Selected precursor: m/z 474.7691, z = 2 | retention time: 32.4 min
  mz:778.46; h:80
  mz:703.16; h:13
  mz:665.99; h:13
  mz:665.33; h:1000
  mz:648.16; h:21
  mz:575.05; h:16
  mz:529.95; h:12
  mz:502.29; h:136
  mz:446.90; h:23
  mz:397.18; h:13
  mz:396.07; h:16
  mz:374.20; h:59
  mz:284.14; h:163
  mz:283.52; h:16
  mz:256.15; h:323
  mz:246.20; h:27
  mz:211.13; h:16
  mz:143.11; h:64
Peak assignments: 246.20 [y2] | 374.20 [y3] | 502.29 [y4] | 665.33 [y5] | 778.46 [y6] | 284.14 [b2] | 648.16 [y5-NH3] | 143.11 [a1] | 256.15 [a2]
Peptide matches:
1. (cam)-LLYQQAR (very likely, 85%)
2. something else (long shot, 15%)
Formula: C42H69N13O12; Calculated mass: 947.5189 Da; Error: +5.0 ppm; Bonds covered: 5 of 6; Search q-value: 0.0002; Protein's organism: Mus musculus

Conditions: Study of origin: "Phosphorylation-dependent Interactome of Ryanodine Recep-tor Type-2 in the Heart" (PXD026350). The biological material was derived from Mus musculus. Sample conditions: material: heart ventricle lysate. Proteolysis: trypsin. For these measurements the instrument was LTQ Orbitrap Discovery and fragmentation was done by CID. The fragment scans are low resolution (about ±0.5 m/z).